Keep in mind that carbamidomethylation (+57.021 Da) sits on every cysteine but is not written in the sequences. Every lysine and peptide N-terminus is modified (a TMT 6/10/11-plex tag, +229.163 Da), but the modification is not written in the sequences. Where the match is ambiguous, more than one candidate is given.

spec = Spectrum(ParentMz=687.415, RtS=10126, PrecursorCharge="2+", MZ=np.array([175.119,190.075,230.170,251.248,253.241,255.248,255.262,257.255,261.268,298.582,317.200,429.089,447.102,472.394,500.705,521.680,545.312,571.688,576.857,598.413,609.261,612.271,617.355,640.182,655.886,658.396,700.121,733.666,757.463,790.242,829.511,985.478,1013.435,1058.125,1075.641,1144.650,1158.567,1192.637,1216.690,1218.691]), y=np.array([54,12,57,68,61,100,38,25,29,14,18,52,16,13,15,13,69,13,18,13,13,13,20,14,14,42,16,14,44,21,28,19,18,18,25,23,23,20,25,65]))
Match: SLDLVESLLR [very high, 98%]
Monoisotopic mass: 1372.8129 Da | Share of listed intensity explained: 28% | Bonds covered: 5 of 9 | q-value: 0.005 | Species: Cyprinodon variegatus | Residues the ladder does not order: L2-D3, E6-L9
Labelled peaks:
175.119 y1
617.355 y5
829.511 y7
317.200 b1
545.312 b3
658.396 b4
757.463 b5
230.170 cleaved tag

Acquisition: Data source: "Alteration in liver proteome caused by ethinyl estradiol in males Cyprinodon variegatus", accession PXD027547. Sample species: Cyprinodon variegatus. Cleaved with trypsin. Instrument used: LTQ Orbitrap Elite.